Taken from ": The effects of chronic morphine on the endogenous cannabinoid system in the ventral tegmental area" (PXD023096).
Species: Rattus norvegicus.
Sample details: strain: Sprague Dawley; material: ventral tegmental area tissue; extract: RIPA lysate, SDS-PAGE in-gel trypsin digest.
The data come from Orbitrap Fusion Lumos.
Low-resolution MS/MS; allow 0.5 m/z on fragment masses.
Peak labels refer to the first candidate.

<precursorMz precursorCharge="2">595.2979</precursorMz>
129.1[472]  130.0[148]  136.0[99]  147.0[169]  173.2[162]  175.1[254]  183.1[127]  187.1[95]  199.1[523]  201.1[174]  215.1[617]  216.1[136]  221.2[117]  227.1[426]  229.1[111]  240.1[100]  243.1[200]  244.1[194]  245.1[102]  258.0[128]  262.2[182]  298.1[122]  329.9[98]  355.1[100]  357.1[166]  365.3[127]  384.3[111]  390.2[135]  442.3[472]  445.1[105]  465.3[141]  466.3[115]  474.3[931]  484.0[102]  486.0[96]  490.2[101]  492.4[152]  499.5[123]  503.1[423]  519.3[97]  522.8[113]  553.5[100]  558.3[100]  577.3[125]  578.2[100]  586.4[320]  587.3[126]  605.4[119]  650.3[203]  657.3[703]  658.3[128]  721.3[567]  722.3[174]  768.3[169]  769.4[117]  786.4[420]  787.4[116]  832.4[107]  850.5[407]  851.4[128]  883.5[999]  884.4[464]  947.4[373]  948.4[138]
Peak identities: {"175.1": "y1 +R", "262.2": "y2 +S", "390.2": "y3 +Q", "503.1": "y4 +L", "650.3": "y5 +M[Oxidation]", "721.3": "y6 +A", "850.5": "y7 +E", "947.4": "y8 +P", "474.3": "y8++", "243.1": "b2 +IE", "832.4": "y7-H2O", "215.1": "a2", "586.4": "precursor-H2O++", "722.3": "y6 iso1", "851.4": "y7 iso1", "948.4": "y8 iso1"}
Best candidate: IEPEAM[Oxidation]LQSR - secure
Modifications: oxidation on M6 | Precursor error: +0.3 ppm | Matched intensity: 35% | Cleavages seen: 8 of 9 | Protein match: Band 4.1-like protein 1 (Epb41l1, Q9WTP0)